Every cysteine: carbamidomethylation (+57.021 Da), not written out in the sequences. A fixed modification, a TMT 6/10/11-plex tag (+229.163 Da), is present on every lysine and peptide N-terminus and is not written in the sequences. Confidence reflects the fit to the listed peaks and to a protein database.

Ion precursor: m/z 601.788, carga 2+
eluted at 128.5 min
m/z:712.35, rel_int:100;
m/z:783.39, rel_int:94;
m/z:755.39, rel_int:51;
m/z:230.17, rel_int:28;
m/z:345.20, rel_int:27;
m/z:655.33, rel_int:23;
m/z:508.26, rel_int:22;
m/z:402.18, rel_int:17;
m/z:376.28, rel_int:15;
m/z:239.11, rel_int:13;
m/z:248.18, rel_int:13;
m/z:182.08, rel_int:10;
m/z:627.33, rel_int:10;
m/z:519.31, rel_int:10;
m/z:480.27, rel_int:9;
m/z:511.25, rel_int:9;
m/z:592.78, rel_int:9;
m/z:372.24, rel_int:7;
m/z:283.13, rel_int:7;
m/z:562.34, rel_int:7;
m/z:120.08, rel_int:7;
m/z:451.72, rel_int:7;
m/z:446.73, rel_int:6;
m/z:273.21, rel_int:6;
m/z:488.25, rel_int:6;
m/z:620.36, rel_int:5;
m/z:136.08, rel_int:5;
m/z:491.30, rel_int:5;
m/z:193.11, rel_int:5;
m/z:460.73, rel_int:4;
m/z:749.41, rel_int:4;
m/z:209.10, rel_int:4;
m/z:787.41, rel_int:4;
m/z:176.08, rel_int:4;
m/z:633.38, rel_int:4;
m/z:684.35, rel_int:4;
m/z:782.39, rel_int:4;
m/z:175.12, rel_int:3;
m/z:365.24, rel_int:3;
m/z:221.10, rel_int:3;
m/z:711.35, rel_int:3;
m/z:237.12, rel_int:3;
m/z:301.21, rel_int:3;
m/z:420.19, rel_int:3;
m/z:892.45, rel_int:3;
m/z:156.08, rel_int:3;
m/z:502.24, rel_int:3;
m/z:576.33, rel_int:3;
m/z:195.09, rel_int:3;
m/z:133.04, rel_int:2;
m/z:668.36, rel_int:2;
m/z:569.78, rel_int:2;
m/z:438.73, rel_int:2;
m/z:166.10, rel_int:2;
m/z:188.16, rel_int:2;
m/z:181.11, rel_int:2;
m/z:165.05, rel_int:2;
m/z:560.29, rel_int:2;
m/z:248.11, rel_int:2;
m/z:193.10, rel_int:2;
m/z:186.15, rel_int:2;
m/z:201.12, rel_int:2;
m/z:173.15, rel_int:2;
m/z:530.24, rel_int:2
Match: DYFGAHTY 0.99
Modified residues: only the fixed ones
Elemental formula: C54[13C]4H76N11[15N]O16
Monoisotopic mass: 1201.5607 Da
Bonds covered: 7 of 7
Protein match: 6-phosphogluconate dehydrogenase, decarboxylating (PGD, P52209)
Organism: Homo sapiens
Precursor neutral mass: 1201.561 Da
Specificity: one end was not made by the enzyme
Residues the ladder does not order: none
Fragment ions: imm. F at 120.08, imm. Y at 136.08, internal AH-CO at 181.11, y1 at 182.08, internal AH at 209.10, internal HT-H2O at 221.10, intact tag at 230.17, internal HT at 239.11, y2 at 283.13, b1 at 345.20, y3-H2O at 402.18, y3 at 420.19, b6-H2O++ at 451.72, b6++ at 460.73, a2 at 480.27, b7-H2O++ at 502.24, b2 at 508.26, b7++ at 511.25, y5-H2O at 530.24, precursor-H2O++ at 592.78, a3 at 627.33, b3 at 655.33, a4 at 684.35, b4 at 712.35, a5 at 755.39, b5 at 783.39

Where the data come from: The origin of the sample is Homo sapiens. Proteins were subjected to digestion with trypsin. Spectra were acquired by HCD fragmentation; the instrument was Q Exactive.